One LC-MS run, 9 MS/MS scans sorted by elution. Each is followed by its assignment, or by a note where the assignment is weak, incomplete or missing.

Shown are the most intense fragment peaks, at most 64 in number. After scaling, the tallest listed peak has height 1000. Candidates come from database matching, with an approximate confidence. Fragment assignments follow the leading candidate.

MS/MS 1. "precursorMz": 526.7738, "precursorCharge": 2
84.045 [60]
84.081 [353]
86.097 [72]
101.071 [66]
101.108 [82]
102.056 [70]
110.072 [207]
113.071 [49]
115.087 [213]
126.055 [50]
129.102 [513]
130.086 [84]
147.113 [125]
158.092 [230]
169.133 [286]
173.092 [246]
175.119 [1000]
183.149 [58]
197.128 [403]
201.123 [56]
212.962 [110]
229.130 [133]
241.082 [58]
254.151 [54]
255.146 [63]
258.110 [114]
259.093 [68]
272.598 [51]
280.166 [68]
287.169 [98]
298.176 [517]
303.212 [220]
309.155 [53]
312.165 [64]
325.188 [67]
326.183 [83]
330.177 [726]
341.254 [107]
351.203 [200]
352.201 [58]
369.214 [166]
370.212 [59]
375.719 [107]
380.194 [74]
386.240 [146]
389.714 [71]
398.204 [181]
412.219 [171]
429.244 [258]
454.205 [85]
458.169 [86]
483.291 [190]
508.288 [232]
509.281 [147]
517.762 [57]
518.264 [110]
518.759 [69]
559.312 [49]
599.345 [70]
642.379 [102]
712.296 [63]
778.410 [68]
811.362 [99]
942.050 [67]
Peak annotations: 84.045 immonium E-H2O, 84.081 immonium K-NH3, 86.097 immonium L/I, 101.108 a1, 102.056 immonium E, 158.092 y1-NH3, 175.119 y1, 303.212 y2, 341.254 b3, 454.205 y3, 517.762 parent-H2O++, 518.264 parent-NH3++, 599.345 b5, 712.296 y5, 811.362 y6
Leading candidate: KLVEEC(triox)KR [fairly high]
Elemental formula: C42H77N13O16S
Error: -0.1 ppm
Bond coverage: 5 of 7
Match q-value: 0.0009

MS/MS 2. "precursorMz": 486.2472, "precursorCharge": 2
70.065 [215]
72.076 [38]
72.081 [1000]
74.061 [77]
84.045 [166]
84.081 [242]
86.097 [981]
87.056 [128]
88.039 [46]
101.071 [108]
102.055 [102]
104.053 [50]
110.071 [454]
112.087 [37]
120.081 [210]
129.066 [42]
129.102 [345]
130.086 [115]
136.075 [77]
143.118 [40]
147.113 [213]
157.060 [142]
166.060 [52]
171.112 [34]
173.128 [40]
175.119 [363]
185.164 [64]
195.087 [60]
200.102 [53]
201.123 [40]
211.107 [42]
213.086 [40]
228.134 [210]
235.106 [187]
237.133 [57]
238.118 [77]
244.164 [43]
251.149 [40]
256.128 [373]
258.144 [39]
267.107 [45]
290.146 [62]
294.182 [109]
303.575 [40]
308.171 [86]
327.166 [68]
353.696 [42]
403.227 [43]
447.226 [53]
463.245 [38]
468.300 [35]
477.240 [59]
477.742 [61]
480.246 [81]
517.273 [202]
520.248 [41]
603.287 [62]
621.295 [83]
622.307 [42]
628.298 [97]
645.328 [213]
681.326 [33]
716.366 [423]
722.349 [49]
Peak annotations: 72.081 immonium V, 84.045 immonium Q-NH3, 86.097 immonium L/I, 87.056 immonium N, 88.039 immonium D, 101.071 immonium Q, 112.087 immonium R-NH3, 129.066 a1, 143.118 int(VA-CO), 157.060 b1, 171.112 int(VA), 175.119 y1, 200.102 int(AQ), 228.134 a2, 238.118 b2-H2O, 256.128 b2, 290.146 y2, 327.166 b3, 403.227 y3, 477.240 parent-H2O++, 477.742 parent-H2O++ iso1, 517.273 y4, 628.298 y5-NH3, 645.328 y5, 716.366 y6
Leading candidate: (fo)-QVAQNLDR [fairly high]
Elemental formula: C39H66N14O15
Error: -3.5 ppm
Bond coverage: 7 of 7
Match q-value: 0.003

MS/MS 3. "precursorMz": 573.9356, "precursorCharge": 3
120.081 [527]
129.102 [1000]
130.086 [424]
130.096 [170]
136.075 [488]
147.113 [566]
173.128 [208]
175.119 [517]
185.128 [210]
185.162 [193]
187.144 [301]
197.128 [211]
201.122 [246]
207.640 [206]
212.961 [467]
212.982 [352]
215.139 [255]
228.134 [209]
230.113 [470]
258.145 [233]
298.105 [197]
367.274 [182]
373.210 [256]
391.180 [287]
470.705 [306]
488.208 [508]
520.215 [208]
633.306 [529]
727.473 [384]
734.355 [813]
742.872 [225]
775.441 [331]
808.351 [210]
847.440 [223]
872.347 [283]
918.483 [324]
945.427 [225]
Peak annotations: 129.102 y1-H2O, 130.086 y1-NH3, 147.113 y1, 258.145 y2-H2O, 391.180 y3, 520.215 y4, 633.306 y5, 734.355 y6, 808.351 b8-CH4SO, 847.440 y7, 872.347 b8, 918.483 y8
Leading candidate: TM(ox)HDSVNALTLEDEK picked at isotope +1 [fairly high]
Elemental formula: C70H115N19O29S
Bond coverage: 7 of 14
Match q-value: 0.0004

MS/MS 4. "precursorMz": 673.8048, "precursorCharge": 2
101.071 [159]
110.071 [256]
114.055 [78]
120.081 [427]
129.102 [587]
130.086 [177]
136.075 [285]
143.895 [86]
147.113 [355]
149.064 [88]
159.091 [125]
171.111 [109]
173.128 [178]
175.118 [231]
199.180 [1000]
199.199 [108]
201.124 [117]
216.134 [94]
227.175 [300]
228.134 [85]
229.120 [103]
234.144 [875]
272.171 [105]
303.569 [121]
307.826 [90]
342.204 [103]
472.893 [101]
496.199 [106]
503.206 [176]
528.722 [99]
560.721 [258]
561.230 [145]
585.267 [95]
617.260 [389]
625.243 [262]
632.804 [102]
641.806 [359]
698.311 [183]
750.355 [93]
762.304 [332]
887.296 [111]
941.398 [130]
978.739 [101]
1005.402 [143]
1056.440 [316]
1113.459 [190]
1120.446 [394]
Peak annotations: 110.071 immonium H, 129.102 y1-H2O, 130.086 y1-NH3, 147.113 y1, 159.091 immonium W, 199.180 a2, 216.134 y2-H2O, 227.175 b2, 234.144 y2, 342.204 b3, 496.199 y4, 503.206 y8++, 528.722 y9-CH4SO++, 560.721 y9++, 617.260 y10++, 625.243 y5, 641.806 parent-CH4SO++, 698.311 y6-CH4SO, 762.304 y6, 1005.402 y8, 1056.440 y9-CH4SO, 1113.459 b9, 1120.446 y9
Leading candidate: ILDGWHEM(ox)DSK [high]
Elemental formula: C58H87N15O20S
Error: -1.6 ppm
Bond coverage: 8 of 10
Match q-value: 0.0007
Peptide ends: one end was not made by the enzyme

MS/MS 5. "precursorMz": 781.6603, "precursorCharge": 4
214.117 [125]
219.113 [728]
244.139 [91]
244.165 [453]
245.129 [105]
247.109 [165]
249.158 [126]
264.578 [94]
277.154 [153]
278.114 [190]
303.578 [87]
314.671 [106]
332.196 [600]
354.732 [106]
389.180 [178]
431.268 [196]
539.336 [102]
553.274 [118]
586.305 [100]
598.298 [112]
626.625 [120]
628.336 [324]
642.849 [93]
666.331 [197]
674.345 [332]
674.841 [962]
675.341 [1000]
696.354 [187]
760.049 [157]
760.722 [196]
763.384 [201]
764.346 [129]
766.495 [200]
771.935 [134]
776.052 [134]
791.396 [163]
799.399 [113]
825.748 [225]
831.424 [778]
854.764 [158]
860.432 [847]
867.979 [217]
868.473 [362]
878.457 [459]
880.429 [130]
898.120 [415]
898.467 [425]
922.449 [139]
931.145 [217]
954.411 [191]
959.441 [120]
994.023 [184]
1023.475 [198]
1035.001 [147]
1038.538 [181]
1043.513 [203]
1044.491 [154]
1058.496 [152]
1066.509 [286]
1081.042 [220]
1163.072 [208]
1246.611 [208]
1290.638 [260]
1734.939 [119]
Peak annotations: 219.113 b2, 332.196 b3, 431.268 b4, 539.336 y4, 628.336 b12-H2O++, 831.424 y21+++, 860.432 y22+++, 867.979 y14++, 868.473 y14++ iso1, 898.120 y23+++, 931.145 y24+++, 994.023 y16++, 1081.042 y18++, 1246.611 y21++, 1734.939 y14
Leading candidate: AFIVLSPAYSSHDPEKLTQELQEHVKR picked at isotope +1 [fairly high]
Elemental formula: C140H220N38O43
Bond coverage: 9 of 26
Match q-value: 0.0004

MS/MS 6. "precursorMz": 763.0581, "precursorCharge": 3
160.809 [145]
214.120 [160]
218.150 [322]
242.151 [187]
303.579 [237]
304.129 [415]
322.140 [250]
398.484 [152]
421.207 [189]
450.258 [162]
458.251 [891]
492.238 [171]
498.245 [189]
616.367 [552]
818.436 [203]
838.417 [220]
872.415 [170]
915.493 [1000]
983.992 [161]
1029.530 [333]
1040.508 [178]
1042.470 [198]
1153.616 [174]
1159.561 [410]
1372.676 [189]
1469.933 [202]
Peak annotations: 214.120 int(VN), 218.150 y2, 304.129 b3-H2O, 322.140 b3, 421.207 b4, 458.251 y8++, 492.238 b5, 616.367 y6, 818.436 y7, 872.415 b8, 915.493 y8, 1029.530 y9, 1042.470 b10-H2O, 1159.561 b11, 1372.676 b13
Leading candidate: ASYVAWGHSTVVNPW(ox)GEVLAK [medium]

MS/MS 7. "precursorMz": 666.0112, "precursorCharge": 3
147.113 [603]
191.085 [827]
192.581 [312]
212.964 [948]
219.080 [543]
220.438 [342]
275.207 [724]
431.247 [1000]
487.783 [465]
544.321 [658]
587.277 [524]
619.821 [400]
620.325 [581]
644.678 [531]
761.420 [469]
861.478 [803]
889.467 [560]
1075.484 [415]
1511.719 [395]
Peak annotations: 147.113 y1, 191.085 a2, 219.080 b2, 275.207 y2, 431.247 y7++, 487.783 y8++, 544.321 y9++, 619.821 y10++, 620.325 y10++ iso1, 644.678 parent-CH4SO+++, 761.420 y13++, 861.478 y7, 889.467 y16++
Leading candidate: M(ox)AGAQGLLC(triox)LLSDRIDKK [low]

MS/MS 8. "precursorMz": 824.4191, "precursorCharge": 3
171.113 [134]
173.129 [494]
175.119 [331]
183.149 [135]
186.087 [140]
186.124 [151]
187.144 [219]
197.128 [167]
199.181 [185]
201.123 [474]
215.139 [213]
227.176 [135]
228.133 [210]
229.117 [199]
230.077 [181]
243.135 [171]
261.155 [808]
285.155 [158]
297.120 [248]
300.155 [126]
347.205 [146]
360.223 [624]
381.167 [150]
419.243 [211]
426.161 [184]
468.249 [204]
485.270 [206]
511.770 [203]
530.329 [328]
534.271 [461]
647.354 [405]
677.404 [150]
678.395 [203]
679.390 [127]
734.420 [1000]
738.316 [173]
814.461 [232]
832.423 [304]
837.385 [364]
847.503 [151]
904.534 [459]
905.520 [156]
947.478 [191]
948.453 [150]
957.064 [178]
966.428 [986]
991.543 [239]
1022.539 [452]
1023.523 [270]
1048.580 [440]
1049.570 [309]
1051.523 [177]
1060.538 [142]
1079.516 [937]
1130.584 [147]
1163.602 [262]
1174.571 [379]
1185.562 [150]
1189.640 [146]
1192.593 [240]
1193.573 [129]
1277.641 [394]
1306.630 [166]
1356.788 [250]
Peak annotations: 171.113 int(GL), 186.124 y2-H2O, 199.181 int(LI-CO), 201.123 int(VE-CO), 215.139 int(IE-CO), 227.176 int(LI), 228.133 int(IN), 229.117 int(VE), 230.077 int(ND), 243.135 int(IE), 261.155 y3, 360.223 y4, 381.167 b3, 530.329 y6, 677.404 y7, 734.420 y8, 738.316 b6, 837.385 b7, 847.503 y9, 904.534 y10, 966.428 b8, 991.543 y11, 1048.580 y12, 1051.523 a9, 1079.516 b9, 1163.602 y13, 1174.571 b10-H2O, 1192.593 b10, 1277.641 y14, 1306.630 b11
Leading candidate: WGHIEDVELINDGSGLGFGIVGGK picked at isotope +2 [high]
Elemental formula: C111H169N29O35
Bond coverage: 16 of 23
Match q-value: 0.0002

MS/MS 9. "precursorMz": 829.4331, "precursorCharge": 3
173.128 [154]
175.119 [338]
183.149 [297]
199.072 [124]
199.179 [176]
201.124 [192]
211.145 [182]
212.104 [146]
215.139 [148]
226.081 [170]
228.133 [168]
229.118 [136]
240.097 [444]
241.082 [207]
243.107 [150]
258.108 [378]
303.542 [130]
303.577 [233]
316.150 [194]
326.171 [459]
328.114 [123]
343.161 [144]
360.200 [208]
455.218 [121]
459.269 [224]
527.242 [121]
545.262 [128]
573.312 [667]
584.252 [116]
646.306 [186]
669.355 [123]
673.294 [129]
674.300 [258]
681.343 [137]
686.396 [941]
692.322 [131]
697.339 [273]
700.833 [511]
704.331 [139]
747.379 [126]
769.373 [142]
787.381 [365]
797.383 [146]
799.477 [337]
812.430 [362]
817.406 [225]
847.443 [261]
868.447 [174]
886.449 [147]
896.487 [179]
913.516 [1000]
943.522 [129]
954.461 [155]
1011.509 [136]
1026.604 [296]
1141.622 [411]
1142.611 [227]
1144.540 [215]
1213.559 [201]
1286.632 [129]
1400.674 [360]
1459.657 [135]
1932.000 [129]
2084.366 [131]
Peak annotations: 173.128 int(SL-CO), 175.119 y1, 201.124 int(SL), 215.139 int(TL), 228.133 int(IN), 229.118 int(VE), 316.150 int(SLD), 343.161 int(DIN), 459.269 y4, 527.242 b6-H2O, 545.262 b6, 573.312 y5, 646.306 a7, 669.355 y6-NH3, 674.300 b7, 686.396 y6, 769.373 b8-H2O, 787.381 b8, 799.477 y7, 868.447 b9-H2O, 886.449 b9, 896.487 y8-NH3, 913.516 y8, 1026.604 y9, 1141.622 y10, 1144.540 b11, 1213.559 b12-H2O, 1459.657 b14
Leading candidate: ASGDTLELVEESLDINLLNNAVR picked at isotope +1 [high]
Elemental formula: C105H177N29O40
Bond coverage: 13 of 22
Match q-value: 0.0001

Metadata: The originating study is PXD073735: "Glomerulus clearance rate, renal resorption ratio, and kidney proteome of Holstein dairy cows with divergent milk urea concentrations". The sample is from Bos taurus. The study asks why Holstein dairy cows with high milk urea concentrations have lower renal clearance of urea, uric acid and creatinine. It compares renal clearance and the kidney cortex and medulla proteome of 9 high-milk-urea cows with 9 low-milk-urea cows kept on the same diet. The proteins were cleaved with trypsin. Instrument: Q Exactive HF.